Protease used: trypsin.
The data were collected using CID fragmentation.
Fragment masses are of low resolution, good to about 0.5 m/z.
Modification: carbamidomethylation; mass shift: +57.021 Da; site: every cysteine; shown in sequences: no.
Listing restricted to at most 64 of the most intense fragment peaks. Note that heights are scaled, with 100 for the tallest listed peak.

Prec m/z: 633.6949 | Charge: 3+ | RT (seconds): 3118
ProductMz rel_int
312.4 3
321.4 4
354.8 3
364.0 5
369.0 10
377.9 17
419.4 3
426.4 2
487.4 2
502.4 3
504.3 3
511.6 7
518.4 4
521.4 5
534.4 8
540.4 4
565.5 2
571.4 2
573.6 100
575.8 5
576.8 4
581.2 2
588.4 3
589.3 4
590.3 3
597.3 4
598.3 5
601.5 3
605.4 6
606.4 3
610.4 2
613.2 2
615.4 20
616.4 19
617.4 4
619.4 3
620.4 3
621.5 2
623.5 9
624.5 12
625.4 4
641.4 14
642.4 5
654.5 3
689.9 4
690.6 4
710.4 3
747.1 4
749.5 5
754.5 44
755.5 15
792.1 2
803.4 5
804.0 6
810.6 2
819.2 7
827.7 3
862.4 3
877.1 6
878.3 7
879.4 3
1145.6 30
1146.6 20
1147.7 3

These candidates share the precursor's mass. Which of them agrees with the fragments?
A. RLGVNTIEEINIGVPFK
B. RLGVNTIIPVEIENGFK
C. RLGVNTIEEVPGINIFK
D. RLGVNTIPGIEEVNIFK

The peptide is RLGVNTIPGIEEVNIFK (D).

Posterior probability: 0.99
Ions assigned:
ion	m/z
y4+	521.4
y5+	620.4
y6+	749.5
y10+	1145.6
y10++	573.6
b5+	540.4
b6+	641.4
b7+	754.5
b7++	377.9
b11++	575.8
b13++	689.9
b16++	877.1
y4-NH3+	504.3
b6-H2O+	623.5
b6-NH3+	624.5
b7-H2O++	369.0
b6-NH3+ iso1	625.4
b6+ iso1	642.4
b7+ iso1	755.5
y10+ iso1	1146.6